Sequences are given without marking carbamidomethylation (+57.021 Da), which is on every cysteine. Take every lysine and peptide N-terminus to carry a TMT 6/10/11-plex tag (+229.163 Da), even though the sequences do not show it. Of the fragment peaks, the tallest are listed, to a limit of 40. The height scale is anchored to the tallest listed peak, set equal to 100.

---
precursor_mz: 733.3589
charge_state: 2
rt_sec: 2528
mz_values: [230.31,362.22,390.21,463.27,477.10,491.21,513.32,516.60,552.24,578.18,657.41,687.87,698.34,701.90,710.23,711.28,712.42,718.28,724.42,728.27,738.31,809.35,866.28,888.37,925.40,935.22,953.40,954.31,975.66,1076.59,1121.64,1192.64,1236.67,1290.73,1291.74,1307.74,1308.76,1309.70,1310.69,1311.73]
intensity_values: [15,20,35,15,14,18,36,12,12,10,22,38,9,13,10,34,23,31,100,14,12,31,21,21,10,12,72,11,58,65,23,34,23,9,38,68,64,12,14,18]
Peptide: CTSCAGSPAAVR (very high)
PTMs: only the fixed ones | Formula: C55[13C]4H101N18[15N]O20S2 | Cleavages seen: 10 of 11 | Measured neutral mass: 1464.703 Da | Order taken from the database: P8-A9
Fragment annotation:
- 362.22: a1
- 390.21: b1
- 463.27: a2
- 491.21: b2
- 513.32: y5
- 578.18: b3
- 657.41: y7
- 710.23: a4
- 724.42: p-18^2+
- 728.27: y8
- 738.31: b4
- 809.35: b5
- 866.28: b6
- 888.37: y9
- 925.40: a7
- 953.40: b7
- 954.31: b7 iso1
- 975.66: y10
- 1076.59: y11
- 1121.64: b9
- 1192.64: b10
- 1291.74: b11

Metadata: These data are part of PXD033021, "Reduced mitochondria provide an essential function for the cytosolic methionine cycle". The sample under study is from Paratrimastix pyriformis. Sample details: material: cells; tmt channels: differential centrifugation subcellular fractions (LOPIT). Enzyme: trypsin. Precursors were fragmented using CID; instrument: Orbitrap Fusion. MS2 resolution: low (0.5 m/z tolerance).